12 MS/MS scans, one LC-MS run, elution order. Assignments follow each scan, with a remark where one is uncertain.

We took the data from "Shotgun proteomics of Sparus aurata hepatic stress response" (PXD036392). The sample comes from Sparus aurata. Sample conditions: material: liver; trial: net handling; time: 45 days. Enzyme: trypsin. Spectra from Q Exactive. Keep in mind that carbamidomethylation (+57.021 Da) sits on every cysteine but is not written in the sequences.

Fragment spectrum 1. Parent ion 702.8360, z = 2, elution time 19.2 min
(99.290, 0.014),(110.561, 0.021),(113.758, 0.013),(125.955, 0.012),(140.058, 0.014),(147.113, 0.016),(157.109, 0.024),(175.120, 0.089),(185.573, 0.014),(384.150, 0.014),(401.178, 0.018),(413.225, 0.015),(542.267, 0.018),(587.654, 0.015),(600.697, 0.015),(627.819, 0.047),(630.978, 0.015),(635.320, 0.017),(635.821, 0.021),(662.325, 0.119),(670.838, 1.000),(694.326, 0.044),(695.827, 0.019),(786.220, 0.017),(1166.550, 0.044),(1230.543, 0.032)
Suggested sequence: RQQEM(+15.99)NALQDR, probability 90%
PTMs: oxidation on M5
Theoretical neutral mass: 1403.6576 Da
Share of listed intensity explained: 76%
Backbone bonds with an ion: 3 of 10
Protein's organism: Sparus aurata
Neutral mass: 1403.657 Da
Residues the ladder does not order: R1-Q3, M5-D10
What each peak is: y1 175.12, b3 413.23, b4 542.27, b10 1230.54, y1-H2O 157.11, y3-NH3 401.18, b10-CH4SO 1166.55, prec-CH4SO^2 670.84, prec-NH3^2 694.33

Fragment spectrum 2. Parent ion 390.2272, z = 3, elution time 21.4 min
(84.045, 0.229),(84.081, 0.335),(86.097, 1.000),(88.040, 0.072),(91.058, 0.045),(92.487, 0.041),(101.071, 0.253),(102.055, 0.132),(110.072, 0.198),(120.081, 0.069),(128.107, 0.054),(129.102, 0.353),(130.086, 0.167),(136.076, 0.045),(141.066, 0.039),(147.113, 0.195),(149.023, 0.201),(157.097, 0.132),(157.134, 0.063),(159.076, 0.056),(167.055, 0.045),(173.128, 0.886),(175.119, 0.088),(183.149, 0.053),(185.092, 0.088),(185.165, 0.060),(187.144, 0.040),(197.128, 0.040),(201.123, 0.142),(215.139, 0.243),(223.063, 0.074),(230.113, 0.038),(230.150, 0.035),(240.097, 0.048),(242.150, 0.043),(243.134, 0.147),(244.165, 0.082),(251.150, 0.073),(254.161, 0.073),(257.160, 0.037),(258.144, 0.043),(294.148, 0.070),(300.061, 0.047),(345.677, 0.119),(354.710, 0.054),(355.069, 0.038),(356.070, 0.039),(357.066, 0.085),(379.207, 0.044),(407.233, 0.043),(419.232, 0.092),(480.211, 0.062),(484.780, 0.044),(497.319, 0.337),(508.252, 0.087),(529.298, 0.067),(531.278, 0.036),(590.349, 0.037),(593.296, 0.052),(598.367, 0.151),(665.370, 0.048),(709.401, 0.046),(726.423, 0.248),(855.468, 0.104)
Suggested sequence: TVLEQTPRPK, probability 99%
PTMs: none
Theoretical neutral mass: 1167.6612 Da
Share of listed intensity explained: 67%
Backbone bonds with an ion: 7 of 9
Protein's organism: Sparus aurata
Neutral mass: 1167.660 Da
Residues the ladder does not order: T1-V2, P7-R8
What each peak is: y1 147.11, y2 244.17, y4 497.32, y5 598.37, y6 726.42, y7 855.47, y8^2 484.78, b2 201.12, y1-H2O 129.10, y1-NH3 130.09, y6-NH3 709.40, y6-H2O^2 354.71, y7-H2O^2 419.23, a2 173.13, LE-CO internal 215.14, QT internal 230.11, LE internal 243.13, PR internal 254.16, imm E-H2O 84.05, imm K-NH3 84.08, imm L/I 86.10, imm Q 101.07, imm E 102.06

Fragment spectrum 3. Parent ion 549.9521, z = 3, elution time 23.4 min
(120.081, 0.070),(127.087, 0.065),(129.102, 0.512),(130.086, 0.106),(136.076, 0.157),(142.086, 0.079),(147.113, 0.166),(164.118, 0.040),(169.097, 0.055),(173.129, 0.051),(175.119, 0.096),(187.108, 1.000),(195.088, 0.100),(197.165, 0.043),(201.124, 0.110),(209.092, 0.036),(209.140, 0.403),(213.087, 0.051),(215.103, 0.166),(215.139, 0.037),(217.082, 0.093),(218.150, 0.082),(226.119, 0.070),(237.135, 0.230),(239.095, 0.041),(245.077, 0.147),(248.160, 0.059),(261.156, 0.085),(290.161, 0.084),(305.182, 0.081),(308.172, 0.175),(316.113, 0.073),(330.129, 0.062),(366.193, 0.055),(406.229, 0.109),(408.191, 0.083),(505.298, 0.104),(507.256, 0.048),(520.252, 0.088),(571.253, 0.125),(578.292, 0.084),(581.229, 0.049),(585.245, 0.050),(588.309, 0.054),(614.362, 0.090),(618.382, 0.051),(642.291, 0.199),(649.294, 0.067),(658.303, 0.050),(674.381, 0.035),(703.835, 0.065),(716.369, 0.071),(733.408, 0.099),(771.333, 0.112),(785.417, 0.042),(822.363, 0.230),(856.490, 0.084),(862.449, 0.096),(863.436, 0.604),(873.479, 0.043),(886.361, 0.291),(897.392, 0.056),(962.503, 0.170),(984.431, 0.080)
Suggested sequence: KLEDGDKEDIVTGTK, probability 90%
PTMs: none
Theoretical neutral mass: 1646.8363 Da
Share of listed intensity explained: 19%
Backbone bonds with an ion: 11 of 14
Protein's organism: Sparus aurata
Neutral mass: 1646.834 Da
Residues the ladder does not order: E3-D6
What each peak is: y1 147.11, y2 248.16, y3 305.18, y4 406.23, y5 505.30, y6 618.38, y7 733.41, y8 862.45, y13^2 703.84, y14^3 507.26, b6 658.30, y1-H2O 129.10, y1-NH3 130.09
Apparently also in the isolation window: DVDEAYM(+15.99)NK [z=2] - b2 215.10, y2 261.16, b3 330.13, y3 408.19, y4 571.25, y5 642.29, y6 771.33, y7 886.36

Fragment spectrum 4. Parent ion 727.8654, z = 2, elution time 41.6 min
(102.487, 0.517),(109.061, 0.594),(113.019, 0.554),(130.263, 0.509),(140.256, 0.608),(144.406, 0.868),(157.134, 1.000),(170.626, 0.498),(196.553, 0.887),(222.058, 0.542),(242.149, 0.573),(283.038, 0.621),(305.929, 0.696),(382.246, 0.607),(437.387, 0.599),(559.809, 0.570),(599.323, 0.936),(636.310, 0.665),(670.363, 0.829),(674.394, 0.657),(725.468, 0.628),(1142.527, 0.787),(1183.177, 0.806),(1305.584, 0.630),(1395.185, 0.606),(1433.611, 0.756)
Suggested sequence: AIGADEDLAHSSIR, probability 90%
PTMs: none
Theoretical neutral mass: 1453.7161 Da
Share of listed intensity explained: 24%
Backbone bonds with an ion: 4 of 13
Protein's organism: Sparus aurata
Neutral mass: 1453.716 Da
Residues the ladder does not order: A1-G3, D5-L8, H10-R14
What each peak is: y5 599.32, y6 670.36, y10 1142.53, b3 242.15, a2 157.13

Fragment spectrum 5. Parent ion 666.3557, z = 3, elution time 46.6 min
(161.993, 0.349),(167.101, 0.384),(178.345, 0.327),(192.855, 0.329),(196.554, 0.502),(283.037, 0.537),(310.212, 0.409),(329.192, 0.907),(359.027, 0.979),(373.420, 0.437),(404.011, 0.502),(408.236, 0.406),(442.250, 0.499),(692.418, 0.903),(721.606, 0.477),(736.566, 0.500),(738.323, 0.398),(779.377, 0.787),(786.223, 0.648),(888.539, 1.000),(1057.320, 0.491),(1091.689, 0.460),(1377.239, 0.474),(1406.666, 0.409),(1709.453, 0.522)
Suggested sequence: ATAHAQAQLGCPVIIHPGR, probability 60%
Neutral mass: 1996.045 Da
What each peak is: y3 329.19, y6 692.42, y8 888.54, b8 779.38, PVI internal 310.21

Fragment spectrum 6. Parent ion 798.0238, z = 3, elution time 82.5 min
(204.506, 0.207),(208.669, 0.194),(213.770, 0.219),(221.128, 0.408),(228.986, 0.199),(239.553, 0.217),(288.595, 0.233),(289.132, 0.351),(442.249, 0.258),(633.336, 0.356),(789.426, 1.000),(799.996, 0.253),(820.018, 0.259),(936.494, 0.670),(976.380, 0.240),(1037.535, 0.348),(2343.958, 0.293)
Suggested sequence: CKPFNECGTCTTFGVCNIVK, probability 90%
PTMs: only the fixed ones
Theoretical neutral mass: 2391.0480 Da
Share of listed intensity explained: 48%
Backbone bonds with an ion: 5 of 19
Protein's organism: Sparus aurata
Neutral mass: 2391.050 Da
Residues the ladder does not order: C1-K2, P3-T11, G14-V15, C16-K20
What each peak is: y5 633.34, y7 789.43, y8 936.49, y9 1037.54, b2 289.13

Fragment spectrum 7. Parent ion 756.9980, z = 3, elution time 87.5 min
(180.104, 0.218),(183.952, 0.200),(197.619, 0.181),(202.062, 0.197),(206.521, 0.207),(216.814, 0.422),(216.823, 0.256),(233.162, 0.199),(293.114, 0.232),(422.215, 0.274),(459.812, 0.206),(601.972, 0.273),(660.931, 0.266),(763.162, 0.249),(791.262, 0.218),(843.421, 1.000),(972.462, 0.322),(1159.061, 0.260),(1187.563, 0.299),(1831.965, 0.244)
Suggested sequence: DAETSVECEIYEPEAAEAQK, probability 60%
Neutral mass: 2267.972 Da
What each peak is: y8 843.42, y8^2 422.22, y9 972.46

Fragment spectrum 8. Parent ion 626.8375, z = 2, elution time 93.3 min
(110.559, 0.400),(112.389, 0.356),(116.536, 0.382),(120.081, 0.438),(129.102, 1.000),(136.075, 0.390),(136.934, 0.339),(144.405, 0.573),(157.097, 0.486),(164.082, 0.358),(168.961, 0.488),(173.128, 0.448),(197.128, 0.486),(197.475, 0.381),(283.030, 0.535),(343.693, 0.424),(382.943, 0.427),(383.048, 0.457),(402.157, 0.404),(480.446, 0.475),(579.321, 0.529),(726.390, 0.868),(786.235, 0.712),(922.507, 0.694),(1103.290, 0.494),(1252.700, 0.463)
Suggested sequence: GVSSPVFFVASR, probability 90%
PTMs: none
Theoretical neutral mass: 1251.6612 Da
Share of listed intensity explained: 31%
Backbone bonds with an ion: 4 of 11
Protein's organism: Sparus aurata
Neutral mass: 1251.660 Da
Residues the ladder does not order: G1-V2, P5-V6, F8-R12
What each peak is: y5 579.32, y6 726.39, y8 922.51, b2 157.10, a2 129.10, imm F 120.08

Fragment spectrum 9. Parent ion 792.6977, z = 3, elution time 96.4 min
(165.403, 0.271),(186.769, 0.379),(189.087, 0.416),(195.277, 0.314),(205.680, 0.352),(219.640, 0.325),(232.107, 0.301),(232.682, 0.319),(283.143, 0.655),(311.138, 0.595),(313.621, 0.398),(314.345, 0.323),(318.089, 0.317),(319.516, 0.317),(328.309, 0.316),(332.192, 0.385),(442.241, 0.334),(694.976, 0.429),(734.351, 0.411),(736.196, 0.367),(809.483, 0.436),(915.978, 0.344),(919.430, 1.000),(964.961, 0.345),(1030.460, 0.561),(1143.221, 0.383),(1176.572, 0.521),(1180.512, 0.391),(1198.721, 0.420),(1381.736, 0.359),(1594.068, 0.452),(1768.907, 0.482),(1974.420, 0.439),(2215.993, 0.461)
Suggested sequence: TSMYGRPGACYVDIAGDMVNAK, probability 60%
Neutral mass: 2375.071 Da
What each peak is: y3 332.19, y7 734.35, b2 189.09

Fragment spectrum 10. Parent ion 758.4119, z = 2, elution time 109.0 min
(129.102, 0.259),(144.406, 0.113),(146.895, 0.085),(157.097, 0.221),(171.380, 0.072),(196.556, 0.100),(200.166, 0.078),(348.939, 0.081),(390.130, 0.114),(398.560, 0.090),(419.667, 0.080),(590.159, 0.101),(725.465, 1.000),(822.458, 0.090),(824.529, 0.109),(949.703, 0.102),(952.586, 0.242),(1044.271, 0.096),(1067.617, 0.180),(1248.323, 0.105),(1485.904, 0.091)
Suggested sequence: GVEYDQVPINLIR, probability 90%
PTMs: none
Theoretical neutral mass: 1514.8093 Da
Share of listed intensity explained: 59%
Backbone bonds with an ion: 5 of 12
Protein's organism: Sparus aurata
Neutral mass: 1514.809 Da
Residues the ladder does not order: G1-V2, E3-Y4, P8-R13
What each peak is: y6 725.47, y7 824.53, y8 952.59, y9 1067.62, b2 157.10, a2 129.10

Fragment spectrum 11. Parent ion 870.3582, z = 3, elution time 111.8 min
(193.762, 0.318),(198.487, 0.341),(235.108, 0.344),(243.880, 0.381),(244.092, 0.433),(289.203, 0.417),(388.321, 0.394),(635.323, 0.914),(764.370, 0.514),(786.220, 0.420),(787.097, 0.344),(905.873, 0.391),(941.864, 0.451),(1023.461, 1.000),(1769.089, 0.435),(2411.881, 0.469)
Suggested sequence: DQGQCGSCWAFSTTGAMEGQQFR, probability 60%
Neutral mass: 2608.053 Da
What each peak is: y5 635.32, y6 764.37, y9 1023.46, b2 244.09

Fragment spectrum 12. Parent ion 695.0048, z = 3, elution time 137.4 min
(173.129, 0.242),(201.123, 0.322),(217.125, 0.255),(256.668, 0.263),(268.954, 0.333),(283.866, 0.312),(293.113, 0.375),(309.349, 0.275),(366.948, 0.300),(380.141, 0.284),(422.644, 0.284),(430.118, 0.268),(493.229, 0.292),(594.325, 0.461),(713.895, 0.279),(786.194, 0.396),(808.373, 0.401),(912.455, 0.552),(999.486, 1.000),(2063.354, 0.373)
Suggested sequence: VTYEVTDYISGGGFSNVFK, probability 90%
PTMs: none
Theoretical neutral mass: 2081.9946 Da
Share of listed intensity explained: 54%
Backbone bonds with an ion: 6 of 18
Protein's organism: Sparus aurata
Neutral mass: 2081.993 Da
Residues the ladder does not order: V1-T2, Y3-E4, V5-D7, Y8-I9, G11-F14, S15-K19
What each peak is: y5 594.33, y9 912.46, y10 999.49, b2 201.12, b4 493.23, b7 808.37, a2 173.13, YE internal 293.11, TDY internal 380.14